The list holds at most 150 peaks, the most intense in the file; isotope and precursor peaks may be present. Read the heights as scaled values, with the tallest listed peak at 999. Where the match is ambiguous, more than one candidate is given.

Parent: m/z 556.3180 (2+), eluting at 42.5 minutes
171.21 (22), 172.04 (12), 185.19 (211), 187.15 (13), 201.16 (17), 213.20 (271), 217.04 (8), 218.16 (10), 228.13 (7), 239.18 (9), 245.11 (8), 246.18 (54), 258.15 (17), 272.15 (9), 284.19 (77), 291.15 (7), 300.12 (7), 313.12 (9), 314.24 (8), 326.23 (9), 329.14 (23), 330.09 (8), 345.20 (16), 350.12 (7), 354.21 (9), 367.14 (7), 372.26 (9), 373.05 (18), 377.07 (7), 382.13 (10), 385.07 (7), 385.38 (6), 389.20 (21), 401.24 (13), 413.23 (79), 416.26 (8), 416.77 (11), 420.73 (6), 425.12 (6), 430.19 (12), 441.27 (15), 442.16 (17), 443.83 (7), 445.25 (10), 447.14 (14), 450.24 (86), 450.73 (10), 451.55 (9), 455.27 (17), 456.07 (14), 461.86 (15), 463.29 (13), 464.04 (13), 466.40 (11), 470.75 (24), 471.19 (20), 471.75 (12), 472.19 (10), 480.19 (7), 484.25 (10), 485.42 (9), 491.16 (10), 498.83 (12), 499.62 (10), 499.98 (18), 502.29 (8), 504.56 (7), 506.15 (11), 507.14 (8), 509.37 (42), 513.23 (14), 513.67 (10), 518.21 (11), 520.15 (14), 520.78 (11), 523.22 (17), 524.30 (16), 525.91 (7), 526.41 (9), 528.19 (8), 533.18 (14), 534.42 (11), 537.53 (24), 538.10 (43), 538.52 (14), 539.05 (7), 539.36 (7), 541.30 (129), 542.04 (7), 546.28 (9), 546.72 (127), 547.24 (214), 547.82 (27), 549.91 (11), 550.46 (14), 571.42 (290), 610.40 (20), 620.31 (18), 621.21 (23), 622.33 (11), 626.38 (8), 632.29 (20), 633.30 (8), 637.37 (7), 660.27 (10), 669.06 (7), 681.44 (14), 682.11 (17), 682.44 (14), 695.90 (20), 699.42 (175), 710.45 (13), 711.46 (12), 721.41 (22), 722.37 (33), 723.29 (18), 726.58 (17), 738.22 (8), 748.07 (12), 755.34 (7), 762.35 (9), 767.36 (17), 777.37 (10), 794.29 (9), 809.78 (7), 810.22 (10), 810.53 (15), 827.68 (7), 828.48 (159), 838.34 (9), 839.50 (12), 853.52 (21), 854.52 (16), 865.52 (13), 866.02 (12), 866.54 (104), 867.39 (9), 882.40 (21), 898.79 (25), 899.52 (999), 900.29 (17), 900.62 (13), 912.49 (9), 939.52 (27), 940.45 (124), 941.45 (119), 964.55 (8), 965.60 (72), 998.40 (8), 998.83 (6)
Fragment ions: 246.18 -> y2 +VK, 571.42 -> y5 +PEV, 699.42 -> y6 +Q, 828.48 -> y7 +E, 899.52 -> y8 +A, 450.24 -> y8++, 213.20 -> b2 +LV, 284.19 -> b3 +A, 413.23 -> b4 +E, 541.30 -> b5 +Q, 866.54 -> b8 +PEV, 965.60 -> b9 +V, 882.40 -> y8-NH3, 185.19 -> a2, 610.40 -> a6, 547.24 -> p-H2O++, 867.39 -> b8 iso1
Leading candidate: LVAEQPEVVK
Estimated probability: 0.99
Alternative assignments: none
Modified residues: none; Formula: C50H86N12O16; Theoretical neutral mass: 1110.6285 Da; Mass error: -6.3 ppm; Share of listed intensity explained: 59%; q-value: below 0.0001; Order not shown by the fragments: L1-V2, P6-V8

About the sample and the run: Derived from Prymnesium parvum. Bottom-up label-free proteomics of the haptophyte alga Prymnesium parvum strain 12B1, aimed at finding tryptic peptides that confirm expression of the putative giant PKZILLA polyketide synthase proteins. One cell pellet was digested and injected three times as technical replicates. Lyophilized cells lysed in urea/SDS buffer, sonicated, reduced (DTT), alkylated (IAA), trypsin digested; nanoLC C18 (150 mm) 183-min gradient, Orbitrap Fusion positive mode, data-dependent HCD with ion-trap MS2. Sample conditions: strain: 12B1; material: lyophilized cell pellet; extract: tryptic peptides (urea/SDS lysate). The sample was digested using trypsin. MS2 spectra: CID, acquired on Orbitrap Fusion. Fragment m/z values are accurate only to about 0.5.